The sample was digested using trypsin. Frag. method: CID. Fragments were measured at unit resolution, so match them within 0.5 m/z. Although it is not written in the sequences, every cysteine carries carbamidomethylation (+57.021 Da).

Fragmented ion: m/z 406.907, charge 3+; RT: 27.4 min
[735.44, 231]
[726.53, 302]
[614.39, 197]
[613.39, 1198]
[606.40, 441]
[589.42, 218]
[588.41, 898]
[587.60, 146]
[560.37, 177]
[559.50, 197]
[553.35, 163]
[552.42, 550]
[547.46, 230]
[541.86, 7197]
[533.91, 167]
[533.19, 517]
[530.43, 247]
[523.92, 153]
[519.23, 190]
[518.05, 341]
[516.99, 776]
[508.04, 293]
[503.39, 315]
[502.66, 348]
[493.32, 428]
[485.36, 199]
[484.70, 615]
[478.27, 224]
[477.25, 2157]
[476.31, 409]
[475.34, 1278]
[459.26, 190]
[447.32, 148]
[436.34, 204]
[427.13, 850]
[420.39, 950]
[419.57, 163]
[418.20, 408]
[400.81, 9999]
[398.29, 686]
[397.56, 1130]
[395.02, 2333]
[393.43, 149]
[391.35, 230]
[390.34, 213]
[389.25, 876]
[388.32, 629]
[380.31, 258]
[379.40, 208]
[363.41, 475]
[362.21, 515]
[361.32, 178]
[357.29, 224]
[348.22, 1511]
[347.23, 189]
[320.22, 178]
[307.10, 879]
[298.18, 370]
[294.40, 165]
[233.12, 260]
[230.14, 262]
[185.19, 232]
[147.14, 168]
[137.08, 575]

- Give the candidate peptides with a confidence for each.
    K[Label:13C(6)15N(2)]NEIIK[Label:13C(6)15N(2)]EYR[Label:13C(6)15N(4)] 99%

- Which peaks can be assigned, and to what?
  y_1 = 185.19 | y_2 = 348.22 | y_3 = 477.25 | y_4 = 613.39 | y_4++ = 307.10 | y_5 = 726.53 | y_6++ = 420.39 | y_8++ = 541.86 | b_3 = 380.31 | b_4 = 493.32 | b_5 = 606.40 | b_7++ = 436.34 | b_3-H2O = 362.21 | b_4-H2O = 475.34 | b_5-H2O = 588.41 | prec-H2O+++ = 400.81 | y_3 isotope = 478.27 | y_4 isotope = 614.39